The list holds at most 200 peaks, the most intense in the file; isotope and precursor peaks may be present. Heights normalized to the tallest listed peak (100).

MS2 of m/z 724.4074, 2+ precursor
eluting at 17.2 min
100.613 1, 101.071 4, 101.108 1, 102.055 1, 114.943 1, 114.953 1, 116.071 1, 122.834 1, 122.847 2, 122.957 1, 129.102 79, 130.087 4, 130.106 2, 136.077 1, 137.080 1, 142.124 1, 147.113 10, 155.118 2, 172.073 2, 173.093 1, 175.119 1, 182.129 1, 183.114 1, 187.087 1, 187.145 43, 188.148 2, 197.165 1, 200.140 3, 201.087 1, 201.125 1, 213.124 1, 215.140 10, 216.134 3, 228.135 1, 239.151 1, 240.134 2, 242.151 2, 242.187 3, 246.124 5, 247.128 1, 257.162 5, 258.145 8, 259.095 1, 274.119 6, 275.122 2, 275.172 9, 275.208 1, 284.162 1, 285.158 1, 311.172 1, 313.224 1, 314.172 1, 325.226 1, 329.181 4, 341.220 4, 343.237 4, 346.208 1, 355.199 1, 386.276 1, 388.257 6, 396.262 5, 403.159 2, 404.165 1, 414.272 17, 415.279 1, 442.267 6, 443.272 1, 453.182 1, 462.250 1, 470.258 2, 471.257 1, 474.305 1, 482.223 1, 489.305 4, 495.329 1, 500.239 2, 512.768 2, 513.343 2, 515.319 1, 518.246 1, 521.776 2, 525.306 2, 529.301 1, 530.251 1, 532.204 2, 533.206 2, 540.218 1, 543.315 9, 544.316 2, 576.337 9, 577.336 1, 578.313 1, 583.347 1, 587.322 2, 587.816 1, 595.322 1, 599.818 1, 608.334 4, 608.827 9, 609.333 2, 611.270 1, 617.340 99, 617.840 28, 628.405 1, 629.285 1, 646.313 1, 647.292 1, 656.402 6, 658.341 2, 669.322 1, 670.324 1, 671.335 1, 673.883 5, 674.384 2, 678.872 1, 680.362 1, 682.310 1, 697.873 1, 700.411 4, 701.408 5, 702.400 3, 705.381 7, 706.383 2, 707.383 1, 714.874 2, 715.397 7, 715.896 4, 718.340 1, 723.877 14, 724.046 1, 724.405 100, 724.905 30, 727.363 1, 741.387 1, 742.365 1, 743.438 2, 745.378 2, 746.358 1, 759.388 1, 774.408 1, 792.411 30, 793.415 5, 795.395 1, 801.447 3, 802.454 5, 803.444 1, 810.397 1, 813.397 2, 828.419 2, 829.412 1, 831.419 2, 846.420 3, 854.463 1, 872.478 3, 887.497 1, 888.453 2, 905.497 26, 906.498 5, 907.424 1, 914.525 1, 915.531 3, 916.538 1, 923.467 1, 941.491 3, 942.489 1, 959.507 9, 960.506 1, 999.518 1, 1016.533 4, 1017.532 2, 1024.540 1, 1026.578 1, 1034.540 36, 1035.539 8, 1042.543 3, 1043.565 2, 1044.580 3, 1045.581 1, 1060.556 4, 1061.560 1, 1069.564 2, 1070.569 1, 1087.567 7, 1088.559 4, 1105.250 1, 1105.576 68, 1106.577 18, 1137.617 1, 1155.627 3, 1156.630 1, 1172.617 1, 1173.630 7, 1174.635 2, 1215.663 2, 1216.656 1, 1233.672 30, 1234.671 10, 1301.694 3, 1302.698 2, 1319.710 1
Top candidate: TIKAELSESTLQK
P(correct): 99%
Formula: C62H110N16O23 | Calculated mass: 1446.7930 Da | Bonds covered: 12 of 12 | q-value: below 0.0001 | Source protein: Type II secretion system protein putative subunit 1 (MMP0040, Q6M177) | Residues: 117-129 | Measured neutral mass: 1446.800 Da
What each peak is: y1 (147.11); y2 (275.17); y3 (388.26); y4 (489.31); y5 (576.34); y6 (705.38); y7 (792.41); y8 (905.50); y9 (1034.54); y10 (1105.58); y11 (1233.67); y11++ (617.34); y12++ (673.88); b2 (215.14); b3 (343.24); b4 (414.27); b5 (543.32); b6 (656.40); b7 (743.44); b8 (872.48); b9 (959.51); b10 (1060.56); b11 (1173.63); b11++ (587.32); b12 (1301.69); y1-H2O (129.10); y1-NH3 (130.09); y2-H2O (257.16); y2-NH3 (258.15); y7-H2O (774.41); y9-H2O (1016.53); y10-H2O (1087.57); y11-H2O (1215.66); y11-H2O++ (608.33); y11-NH3++ (608.83); b3-H2O (325.23); b4-H2O (396.26); b5-H2O (525.31); b8-H2O (854.46); b9-H2O (941.49); b10-H2O (1042.54); b10-H2O++ (521.78); b11-H2O (1155.63); b11-H2O++ (578.31); a2 (187.15); a4 (386.28); a5 (515.32); a6 (628.41); prec-H2O++ (715.40); prec++ (724.41); internal AE-CO (173.09); internal LS-H2O (183.11); internal KA (200.14); internal AE (201.09); internal LS (201.13); internal LQ (242.15); internal IK (242.19); internal KAE-H2O (311.17); internal IKA (313.22); internal AEL (314.17); internal KAE (329.18); internal IKAE (442.27); imm. Q (101.07); imm. K (101.11); imm. E (102.06); y1-H2O M+1 (130.11); a2 M+1 (188.15); b4 M+1 (415.28); internal IKAE M+1 (443.27); b5 M+1 (544.32); y5 M+1 (577.34); y11-NH3++ M+1 (609.33); y11++ M+1 (617.84); y12++ M+1 (674.38); y6 M+1 (706.38); y6 M+2 (707.38); prec-H2O++ M+1 (715.90); prec++ M+1 (724.91); y7 M+1 (793.42); y8 M+1 (906.50); b9-H2O M+1 (942.49); b9 M+1 (960.51); y9-H2O M+1 (1017.53); y9 M+1 (1035.54); b10 M+1 (1061.56); y10 M+1 (1106.58); b11-H2O M+1 (1156.63); b11 M+1 (1174.64); y11 M+1 (1234.67); b12 M+1 (1302.70)
Looks chimeric with: SWEEITPEKQAK, 2+, precursor 723.37. Ions: b2 (274.12); y3 (346.21); b3 (403.16); y4 (474.31); b4 (532.20); y7 (801.45); y10 (1172.62)

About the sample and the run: Species listed for the study: Nitratidesulfovibrio vulgaris str. Hildenborough and Methanococcus maripaludis S2. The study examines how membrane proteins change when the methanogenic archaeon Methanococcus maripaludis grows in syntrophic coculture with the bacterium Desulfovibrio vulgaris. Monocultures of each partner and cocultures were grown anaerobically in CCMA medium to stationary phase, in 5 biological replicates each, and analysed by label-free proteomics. Conditions of this sample: treatment: monoculture; material: whole cells; medium: CCMA medium, anaerobic, 37 °C; time: stationary phase. Protease used: trypsin. Fragmentation was carried out by HCD, with Orbitrap Exploris 480 as the instrument.